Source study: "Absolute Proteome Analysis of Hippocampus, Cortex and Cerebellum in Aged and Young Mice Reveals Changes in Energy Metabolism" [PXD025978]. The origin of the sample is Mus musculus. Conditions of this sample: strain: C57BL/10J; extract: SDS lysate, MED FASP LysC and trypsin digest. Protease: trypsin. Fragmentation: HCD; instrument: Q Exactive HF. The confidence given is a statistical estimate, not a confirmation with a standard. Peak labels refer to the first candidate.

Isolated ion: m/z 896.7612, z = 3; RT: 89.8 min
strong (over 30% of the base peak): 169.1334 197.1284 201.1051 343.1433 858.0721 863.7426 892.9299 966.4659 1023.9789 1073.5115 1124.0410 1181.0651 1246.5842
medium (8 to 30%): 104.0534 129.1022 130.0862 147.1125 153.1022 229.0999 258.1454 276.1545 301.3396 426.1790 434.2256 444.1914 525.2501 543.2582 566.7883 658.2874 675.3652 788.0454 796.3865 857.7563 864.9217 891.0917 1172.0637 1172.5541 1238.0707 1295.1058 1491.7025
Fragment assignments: y(1) +K 147.1125 | y(2) +E 276.1545 | y(4) +SA 434.2256 | y(6) +LQ 675.3652 | y(9)++ +WRD 566.7883 | y(12) +TEE 1491.7025 | y(15)++ +GHV 892.9299 | y(16)++ +F 966.4659 | y(17)++ +D 1023.9789 | y(18)++ +V 1073.5115 | y(19)++ +T 1124.0410 | y(20)++ +N 1181.0651 | y(21)++ +M 1246.5842 | y(22)++ +P 1295.1058 | y(22)+++ 863.7426 | b(2) +VP 197.1284 | b(5) +MNT 543.2582 | y(1)-H2O 129.1022 | y(1)-NH3 130.0862 | y(2)-H2O 258.1454 | y(20)-H2O++ 1172.0637 | y(20)-NH3++ 1172.5541 | y(21)-NH3++ 1238.0707 | b(5)-H2O 525.2501 | a(2) 169.1334 | precursor-NH3+++ 891.0917 | int PM-CO 201.1051 | int PM 229.0999 | int PMN 343.1433 | int PMNT 444.1914 | int PMNTVD 658.2874 | immonium M 104.0534
Best match: VPMNTVDFGHVTEEWRDLQSAEK (secure, 99%)
Modified residues: none
Calculated mass: 2687.2650 Da
Error: -1.2 ppm
Share of listed intensity explained: 87%
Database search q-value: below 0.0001
From protein: Synaptotagmin-1 (Syt1, P46096)
Protein positions: 245-267
Taxon: Mus musculus